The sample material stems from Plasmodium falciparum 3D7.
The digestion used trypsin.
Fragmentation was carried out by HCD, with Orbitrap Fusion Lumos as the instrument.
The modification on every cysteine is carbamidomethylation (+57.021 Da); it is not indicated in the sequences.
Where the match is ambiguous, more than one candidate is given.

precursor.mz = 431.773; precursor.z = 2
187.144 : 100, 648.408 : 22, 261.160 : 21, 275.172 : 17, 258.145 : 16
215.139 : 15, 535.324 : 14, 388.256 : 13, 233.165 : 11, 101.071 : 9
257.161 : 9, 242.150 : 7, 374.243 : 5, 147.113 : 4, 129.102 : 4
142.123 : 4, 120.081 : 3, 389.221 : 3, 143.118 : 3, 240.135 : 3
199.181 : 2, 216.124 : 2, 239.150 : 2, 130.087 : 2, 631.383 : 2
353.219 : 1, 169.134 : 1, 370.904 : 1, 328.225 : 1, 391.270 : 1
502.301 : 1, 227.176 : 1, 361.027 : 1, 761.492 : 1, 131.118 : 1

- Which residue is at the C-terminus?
  That is lysine (K).

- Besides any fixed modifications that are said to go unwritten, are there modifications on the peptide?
  No modifications to list.

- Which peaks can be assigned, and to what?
  101.071 is immonium Q; 120.081 is immonium F; 129.102 is y1-18; 130.087 is y1-17; 147.113 is y1; 187.144 is a2; 199.181 is int. II-28; 215.139 is b2; 227.176 is int. II; 233.165 is int. IF-28; 242.150 is int. IQ; 257.161 is y2-18; 258.145 is y2-17; 261.160 is int. IF; 275.172 is y2; 328.225 is b3; 374.243 is int. IIF; 388.256 is y3; 389.221 is int. FIQ; 502.301 is int. IFIQ; 535.324 is y4; 631.383 is y5-17; 648.408 is y5; 761.492 is y6

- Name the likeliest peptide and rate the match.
  1. TIIFIQK - 99%

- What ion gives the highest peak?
  m/z 187.144 is assigned as a2, that is, the first 2 residues (TI), charge 1+, minus CO.

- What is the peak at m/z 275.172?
  What appears at m/z 275.172 is y2, namely the last 2 residues (QK), charge 1+.